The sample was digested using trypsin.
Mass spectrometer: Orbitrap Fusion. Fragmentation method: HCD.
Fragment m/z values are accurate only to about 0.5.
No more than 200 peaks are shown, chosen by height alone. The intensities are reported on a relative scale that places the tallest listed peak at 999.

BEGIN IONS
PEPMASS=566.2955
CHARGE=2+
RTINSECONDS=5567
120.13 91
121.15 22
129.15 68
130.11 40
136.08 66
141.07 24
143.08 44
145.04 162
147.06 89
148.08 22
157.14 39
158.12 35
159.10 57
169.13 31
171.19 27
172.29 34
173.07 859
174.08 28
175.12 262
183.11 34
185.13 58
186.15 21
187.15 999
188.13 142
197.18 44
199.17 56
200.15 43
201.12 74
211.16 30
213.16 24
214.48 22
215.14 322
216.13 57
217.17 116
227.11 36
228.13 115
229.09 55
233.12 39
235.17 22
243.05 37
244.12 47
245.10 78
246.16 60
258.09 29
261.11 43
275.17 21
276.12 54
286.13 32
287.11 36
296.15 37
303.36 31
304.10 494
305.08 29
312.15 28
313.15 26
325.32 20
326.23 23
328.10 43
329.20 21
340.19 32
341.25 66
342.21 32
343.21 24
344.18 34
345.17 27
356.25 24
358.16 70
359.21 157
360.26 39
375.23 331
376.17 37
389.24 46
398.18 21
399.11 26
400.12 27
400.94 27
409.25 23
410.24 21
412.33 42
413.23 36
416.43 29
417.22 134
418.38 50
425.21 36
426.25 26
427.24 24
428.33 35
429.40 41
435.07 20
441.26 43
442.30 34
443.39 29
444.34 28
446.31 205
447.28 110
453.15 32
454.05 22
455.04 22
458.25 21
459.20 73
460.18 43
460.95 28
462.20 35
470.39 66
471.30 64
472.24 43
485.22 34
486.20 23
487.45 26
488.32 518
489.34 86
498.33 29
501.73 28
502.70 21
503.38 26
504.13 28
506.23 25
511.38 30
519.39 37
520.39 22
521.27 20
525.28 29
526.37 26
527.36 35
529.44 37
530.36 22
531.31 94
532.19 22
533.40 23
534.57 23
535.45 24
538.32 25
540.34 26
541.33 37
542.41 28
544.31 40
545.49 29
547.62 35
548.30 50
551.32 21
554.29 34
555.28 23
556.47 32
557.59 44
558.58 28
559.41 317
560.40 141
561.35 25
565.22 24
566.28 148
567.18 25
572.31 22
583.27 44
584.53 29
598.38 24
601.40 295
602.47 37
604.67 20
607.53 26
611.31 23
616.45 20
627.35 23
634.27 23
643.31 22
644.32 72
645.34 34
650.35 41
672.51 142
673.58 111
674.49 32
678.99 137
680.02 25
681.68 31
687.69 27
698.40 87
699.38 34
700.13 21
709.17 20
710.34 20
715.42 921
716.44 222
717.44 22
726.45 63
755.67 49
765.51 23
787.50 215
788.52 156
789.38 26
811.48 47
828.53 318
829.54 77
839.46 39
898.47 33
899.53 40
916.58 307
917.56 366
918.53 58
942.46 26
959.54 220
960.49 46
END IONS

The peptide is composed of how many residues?
Residue count: 9.

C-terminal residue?
R = arginine.

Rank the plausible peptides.
[Carbamyl]-EMINILAER
Estimated probability: 90%

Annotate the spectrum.
145.04,a1+
173.07,b1+
175.12,y1+
276.12,a2+
304.10,b2+ or y2+
375.23,y3+
376.17,y3+ iso1
389.24,a3+
417.22,b3+
418.38,b3+ iso1
488.32,y4+
489.34,y4+ iso1
531.31,b4+
532.19,b4+ iso1
601.40,y5+
602.47,y5+ iso1
644.32,b5+
645.34,b5+ iso1
698.40,y6-NH3+
699.38,y6-NH3+ iso1
715.42,y6+
716.44,y6+ iso1
828.53,y7+
829.54,y7+ iso1
959.54,y8+
960.49,y8+ iso1

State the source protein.
Aspartate-semialdehyde dehydrogenase (asd, A0A7Y7QS36, Sphingomonas sanguinis), residues 17 to 25 (other genes whose proteins hold it: 1).

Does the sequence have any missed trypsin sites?
It has none.